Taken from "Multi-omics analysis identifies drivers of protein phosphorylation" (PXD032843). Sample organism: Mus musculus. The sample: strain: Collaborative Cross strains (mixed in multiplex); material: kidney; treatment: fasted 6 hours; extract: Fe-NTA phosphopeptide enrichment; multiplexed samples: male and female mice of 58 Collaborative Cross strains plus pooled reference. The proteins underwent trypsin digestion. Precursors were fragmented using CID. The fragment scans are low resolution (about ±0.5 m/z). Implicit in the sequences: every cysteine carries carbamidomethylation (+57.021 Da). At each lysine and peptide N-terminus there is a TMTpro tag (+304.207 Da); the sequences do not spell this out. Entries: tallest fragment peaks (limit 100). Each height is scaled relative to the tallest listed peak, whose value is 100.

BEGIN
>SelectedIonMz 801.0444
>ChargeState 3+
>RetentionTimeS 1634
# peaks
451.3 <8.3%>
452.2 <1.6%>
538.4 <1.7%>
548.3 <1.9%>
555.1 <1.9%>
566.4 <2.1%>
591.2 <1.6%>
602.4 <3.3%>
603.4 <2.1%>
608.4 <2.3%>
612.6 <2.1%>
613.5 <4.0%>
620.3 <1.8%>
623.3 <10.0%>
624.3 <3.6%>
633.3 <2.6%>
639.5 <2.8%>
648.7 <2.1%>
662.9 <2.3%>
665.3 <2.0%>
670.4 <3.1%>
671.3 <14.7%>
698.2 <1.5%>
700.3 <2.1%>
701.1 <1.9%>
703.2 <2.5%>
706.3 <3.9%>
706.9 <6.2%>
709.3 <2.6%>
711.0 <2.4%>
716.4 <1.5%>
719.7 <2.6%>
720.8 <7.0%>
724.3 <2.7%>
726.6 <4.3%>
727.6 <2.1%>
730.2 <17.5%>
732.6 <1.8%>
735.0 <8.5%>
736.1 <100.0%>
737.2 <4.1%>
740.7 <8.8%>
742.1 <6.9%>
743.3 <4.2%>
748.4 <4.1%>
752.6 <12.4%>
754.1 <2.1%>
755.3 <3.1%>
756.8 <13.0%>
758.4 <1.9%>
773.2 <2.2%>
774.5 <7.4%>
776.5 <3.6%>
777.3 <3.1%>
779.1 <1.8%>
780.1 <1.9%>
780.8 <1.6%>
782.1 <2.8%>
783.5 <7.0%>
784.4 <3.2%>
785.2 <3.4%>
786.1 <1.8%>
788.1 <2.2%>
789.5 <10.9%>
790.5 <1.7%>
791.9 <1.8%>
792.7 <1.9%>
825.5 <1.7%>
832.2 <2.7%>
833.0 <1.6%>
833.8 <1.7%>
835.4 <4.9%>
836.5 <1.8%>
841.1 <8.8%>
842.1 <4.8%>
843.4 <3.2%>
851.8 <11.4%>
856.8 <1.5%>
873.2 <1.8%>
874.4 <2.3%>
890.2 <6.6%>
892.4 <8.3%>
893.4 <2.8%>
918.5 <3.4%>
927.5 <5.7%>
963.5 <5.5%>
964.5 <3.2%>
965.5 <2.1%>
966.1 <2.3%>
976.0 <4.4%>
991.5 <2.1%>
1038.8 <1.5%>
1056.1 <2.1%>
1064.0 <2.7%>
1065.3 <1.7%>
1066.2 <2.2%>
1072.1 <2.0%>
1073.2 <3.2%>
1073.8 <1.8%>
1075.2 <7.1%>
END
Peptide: S[Phospho]LDGVSENHDAGPDGDK (more likely than not, 70%); else SLDGVS[Phospho]ENHDAGPDGDK (less likely, 25%)
Too few site-determining ions to place the modification firmly.
Labelled peaks (top candidate):
451.3 y1
452.2 y1 iso1
566.4 y2
623.3 y3
624.3 y3 iso1
665.3 y10^2+
700.3 b3
706.3 b11-H3PO4^2+
730.2 y11^2+
735.0 b12-H3PO4^2+
835.4 y5
836.5 y5 iso1
841.1 b14-H3PO4^2+
851.8 y14^2+
874.4 y6-H2O
892.4 y6
893.4 y6 iso1
963.5 y7
964.5 y7 iso1